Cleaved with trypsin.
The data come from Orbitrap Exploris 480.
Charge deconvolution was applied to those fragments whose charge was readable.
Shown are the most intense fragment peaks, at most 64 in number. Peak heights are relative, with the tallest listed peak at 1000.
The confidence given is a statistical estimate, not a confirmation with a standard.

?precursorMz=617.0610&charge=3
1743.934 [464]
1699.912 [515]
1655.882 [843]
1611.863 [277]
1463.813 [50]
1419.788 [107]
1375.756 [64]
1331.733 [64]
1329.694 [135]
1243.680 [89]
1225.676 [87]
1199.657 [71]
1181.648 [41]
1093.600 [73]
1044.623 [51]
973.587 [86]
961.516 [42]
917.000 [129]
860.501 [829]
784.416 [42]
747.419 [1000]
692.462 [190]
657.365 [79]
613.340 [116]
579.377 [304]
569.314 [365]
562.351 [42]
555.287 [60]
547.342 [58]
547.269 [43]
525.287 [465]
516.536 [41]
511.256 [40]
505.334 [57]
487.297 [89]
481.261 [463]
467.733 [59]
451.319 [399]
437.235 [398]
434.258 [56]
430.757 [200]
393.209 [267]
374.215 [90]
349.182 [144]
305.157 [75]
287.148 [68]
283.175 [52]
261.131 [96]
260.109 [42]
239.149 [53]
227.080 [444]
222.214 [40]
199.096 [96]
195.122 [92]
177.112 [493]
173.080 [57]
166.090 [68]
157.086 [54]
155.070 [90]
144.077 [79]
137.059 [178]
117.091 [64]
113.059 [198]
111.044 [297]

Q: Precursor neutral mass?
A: Using (m/z − 1.00728) × 3, the mass is 1848.161 Da.

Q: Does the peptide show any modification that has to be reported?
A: Yes, it is modified: a TMTpro tag on the N-terminus and a TMTpro tag on K11.

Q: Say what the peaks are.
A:
  747.419 b4
  860.501 b5
  451.319 y1
  579.377 y2
  692.462 y3
  973.587 b6
  547.342 b2
  434.258 b1
  1044.623 b7
  562.351 y2-17

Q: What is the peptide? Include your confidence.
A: (tmtpro)-EIAELLALLQK(tmtpro)
ID confidence: confident

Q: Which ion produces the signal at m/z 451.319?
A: The identity of the m/z 451.319 peak is y1: the last residue (K), charge 1+.

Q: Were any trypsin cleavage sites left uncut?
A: It has none.

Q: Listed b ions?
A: b1, b2, b4, b5, b6 and b7.